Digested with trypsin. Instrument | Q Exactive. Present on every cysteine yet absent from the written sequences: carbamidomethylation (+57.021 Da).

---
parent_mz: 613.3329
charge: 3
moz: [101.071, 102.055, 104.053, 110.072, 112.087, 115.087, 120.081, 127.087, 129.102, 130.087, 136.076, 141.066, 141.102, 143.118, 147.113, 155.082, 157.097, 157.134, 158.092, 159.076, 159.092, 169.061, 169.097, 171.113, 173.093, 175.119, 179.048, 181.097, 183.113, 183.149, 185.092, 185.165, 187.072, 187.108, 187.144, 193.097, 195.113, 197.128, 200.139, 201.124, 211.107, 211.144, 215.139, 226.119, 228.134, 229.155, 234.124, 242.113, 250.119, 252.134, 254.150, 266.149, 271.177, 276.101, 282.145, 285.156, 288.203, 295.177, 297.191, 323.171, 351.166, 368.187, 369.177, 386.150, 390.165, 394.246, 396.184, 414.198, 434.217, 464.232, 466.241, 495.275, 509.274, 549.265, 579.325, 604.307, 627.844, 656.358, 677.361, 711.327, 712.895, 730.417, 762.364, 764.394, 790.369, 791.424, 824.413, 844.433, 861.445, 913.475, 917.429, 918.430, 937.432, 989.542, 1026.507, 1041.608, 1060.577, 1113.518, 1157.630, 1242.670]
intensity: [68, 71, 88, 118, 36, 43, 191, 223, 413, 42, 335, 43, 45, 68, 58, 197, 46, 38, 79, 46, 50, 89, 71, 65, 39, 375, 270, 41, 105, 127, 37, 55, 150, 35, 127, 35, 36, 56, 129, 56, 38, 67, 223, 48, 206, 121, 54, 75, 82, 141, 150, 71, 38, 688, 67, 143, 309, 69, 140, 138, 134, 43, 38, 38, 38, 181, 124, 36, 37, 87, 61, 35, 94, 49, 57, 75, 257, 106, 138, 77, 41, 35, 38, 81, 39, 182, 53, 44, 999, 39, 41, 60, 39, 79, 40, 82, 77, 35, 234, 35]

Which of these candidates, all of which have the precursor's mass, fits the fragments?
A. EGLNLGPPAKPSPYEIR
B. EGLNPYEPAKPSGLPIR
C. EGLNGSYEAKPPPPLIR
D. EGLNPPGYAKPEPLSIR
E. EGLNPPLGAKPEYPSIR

A - EGLNLGPPAKPSPYEIR. Matched b and y ions stand at 15 for A, 5 for B, 5 for C, 5 for D and 10 for E.

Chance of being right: 99%
Annotation:
a_1	102.055
immonium R-NH3	112.087
immonium Y	136.076
y_1-NH3	158.092
a_2	159.076
b_2-H2O	169.061
y_1	175.119
b_2	187.072
internal GPP	252.134
internal PPA	266.149
y_2-NH3	271.177
b_3-H2O	282.145
internal GLN	285.156
y_2	288.203
internal PAK	297.191
internal GPPA	323.171
internal PYE	390.165
internal PPAK	394.246
b_4-H2O	396.184
b_4	414.198
y_8^2	495.275
b_5-H2O	509.274
y_10^2	579.325
y_11^2	627.844
y_12^2	656.358
y_5	677.361
y_13^2	712.895
y_6	764.394
y_7	861.445
y_8	989.542
y_9	1060.577
y_10	1157.630